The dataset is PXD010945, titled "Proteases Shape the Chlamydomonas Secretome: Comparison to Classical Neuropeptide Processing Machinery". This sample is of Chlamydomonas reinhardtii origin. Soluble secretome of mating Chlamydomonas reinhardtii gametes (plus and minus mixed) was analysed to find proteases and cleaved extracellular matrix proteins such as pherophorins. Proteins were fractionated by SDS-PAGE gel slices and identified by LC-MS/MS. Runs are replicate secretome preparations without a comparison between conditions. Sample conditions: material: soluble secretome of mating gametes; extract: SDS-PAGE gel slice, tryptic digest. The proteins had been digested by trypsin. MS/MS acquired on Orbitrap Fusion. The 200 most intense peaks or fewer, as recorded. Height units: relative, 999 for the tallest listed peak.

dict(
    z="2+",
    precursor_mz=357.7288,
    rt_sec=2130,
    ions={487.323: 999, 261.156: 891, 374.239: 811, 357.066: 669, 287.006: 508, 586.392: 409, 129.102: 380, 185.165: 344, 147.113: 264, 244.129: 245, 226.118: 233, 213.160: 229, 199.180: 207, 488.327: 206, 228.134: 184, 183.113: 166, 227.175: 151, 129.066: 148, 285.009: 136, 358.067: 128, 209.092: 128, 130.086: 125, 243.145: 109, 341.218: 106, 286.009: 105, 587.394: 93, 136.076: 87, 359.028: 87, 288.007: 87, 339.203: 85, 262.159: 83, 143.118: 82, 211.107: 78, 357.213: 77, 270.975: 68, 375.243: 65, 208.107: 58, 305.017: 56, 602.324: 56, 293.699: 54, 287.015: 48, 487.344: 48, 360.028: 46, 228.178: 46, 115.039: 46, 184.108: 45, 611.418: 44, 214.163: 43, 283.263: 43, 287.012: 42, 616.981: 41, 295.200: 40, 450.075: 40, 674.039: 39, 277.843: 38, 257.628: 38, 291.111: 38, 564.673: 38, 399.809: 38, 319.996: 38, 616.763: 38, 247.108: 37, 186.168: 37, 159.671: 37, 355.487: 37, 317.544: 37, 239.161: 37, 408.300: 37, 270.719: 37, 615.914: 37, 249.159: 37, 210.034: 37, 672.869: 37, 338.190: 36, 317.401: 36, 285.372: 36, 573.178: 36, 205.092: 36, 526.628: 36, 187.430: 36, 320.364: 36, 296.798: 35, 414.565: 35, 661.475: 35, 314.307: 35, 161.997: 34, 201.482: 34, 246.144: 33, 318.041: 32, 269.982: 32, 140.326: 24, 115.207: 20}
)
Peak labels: 129.066 (b2), 129.102 (y1-H2O), 130.086 (y1-NH3), 147.113 (y1), 185.165 (int. VL-CO), 186.168 (int. VL-CO isotope), 199.180 (int. LL-CO), 213.160 (int. VL), 214.163 (int. VL isotope), 227.175 (int. LL), 228.134 (b3), 228.178 (int. LL isotope), 243.145 (y2-H2O), 244.129 (y2-NH3), 261.156 (y2), 262.159 (y2 isotope), 293.699 (y5^2), 341.218 (b4), 374.239 (y3), 375.243 (y3 isotope), 487.323 (y4), 488.327 (y4 isotope), 586.392 (y5), 587.394 (y5 isotope)
Top hit: GAVLLNK
Confidence: firm, 99%
PTMs: none
Formula: C32H59N9O9
Precursor mass error: -0.7 ppm
Intensity explained: 57%
Backbone bonds with an ion: 5 of 6
Order not fixed by the main ion series: G1-A2